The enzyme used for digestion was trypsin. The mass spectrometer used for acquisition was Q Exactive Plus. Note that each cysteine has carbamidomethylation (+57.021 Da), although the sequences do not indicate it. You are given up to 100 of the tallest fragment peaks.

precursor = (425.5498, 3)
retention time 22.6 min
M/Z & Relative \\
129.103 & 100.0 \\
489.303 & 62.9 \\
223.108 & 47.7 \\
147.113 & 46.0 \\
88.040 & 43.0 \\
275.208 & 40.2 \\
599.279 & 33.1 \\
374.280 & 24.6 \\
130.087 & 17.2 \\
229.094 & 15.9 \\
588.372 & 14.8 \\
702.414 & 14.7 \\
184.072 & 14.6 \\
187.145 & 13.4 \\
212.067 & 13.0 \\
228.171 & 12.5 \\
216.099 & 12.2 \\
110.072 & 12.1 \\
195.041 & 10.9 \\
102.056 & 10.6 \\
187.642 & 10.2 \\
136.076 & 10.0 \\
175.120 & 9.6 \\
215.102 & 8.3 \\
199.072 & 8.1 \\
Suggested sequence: NNENTNVDVKK
ID confidence: confident
Not ruled out: none
PTMs: none; Chemical formula: C51H87N17O21; Cleavages seen: 7 of 10; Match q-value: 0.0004; Protein's organism: Plasmodium berghei; Measured neutral mass: 1273.628 Da; Order not shown by the fragments: E3-T5
Annotated peaks: 129.103 = y1-H2O | 489.303 = y4 | 147.113 = y1 | 88.040 = immonium D | 275.208 = y2 | 374.280 = y3 | 130.087 = y1-NH3 | 229.094 = b2 | 588.372 = y5 | 702.414 = y6 | 212.067 = b2-NH3 | 228.171 = int VK | 216.099 = int NT | 102.056 = immonium E | 187.642 = y3²⁺ | 215.102 = int VD